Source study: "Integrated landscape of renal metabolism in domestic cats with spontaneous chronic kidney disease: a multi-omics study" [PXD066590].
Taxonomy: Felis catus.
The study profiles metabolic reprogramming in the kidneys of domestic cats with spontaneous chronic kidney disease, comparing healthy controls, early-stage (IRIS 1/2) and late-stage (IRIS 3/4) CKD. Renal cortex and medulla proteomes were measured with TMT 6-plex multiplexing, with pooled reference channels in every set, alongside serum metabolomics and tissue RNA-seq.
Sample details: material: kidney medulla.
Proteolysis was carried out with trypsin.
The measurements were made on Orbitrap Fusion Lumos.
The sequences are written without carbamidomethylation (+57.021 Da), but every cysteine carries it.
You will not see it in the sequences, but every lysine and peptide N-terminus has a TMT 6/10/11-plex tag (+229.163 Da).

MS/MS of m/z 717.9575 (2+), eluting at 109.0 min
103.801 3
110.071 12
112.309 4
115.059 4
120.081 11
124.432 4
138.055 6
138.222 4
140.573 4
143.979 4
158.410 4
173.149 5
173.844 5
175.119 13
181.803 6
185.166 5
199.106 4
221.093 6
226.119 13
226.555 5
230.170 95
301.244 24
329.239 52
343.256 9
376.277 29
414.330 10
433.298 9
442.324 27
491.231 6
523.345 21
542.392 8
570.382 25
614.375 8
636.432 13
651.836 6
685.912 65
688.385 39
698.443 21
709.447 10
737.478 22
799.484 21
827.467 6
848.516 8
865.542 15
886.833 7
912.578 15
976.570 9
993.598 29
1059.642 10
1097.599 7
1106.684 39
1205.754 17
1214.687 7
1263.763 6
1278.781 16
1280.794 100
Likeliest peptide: VIQQTLFK (prob. 99%)
Intensity explained: 55%
Cleavages seen: 7 of 7
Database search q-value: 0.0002
Measured neutral mass: 1433.900 Da
Matched peaks: intact tag (230.17); b1 (329.24); y7 (1106.68); y6 (993.60); y1 (376.28); b2 (442.32); b3 (570.38); a1 (301.24); y4 (737.48); b4 (698.44); b5 (799.48); y2 (523.35); b6 (912.58); y5 (865.54); y3 (636.43); imm(F) (120.08); parent-17^2 (709.45); a2 (414.33); b7 (1059.64); y6-17 (976.57); y5-17 (848.52); a3 (542.39)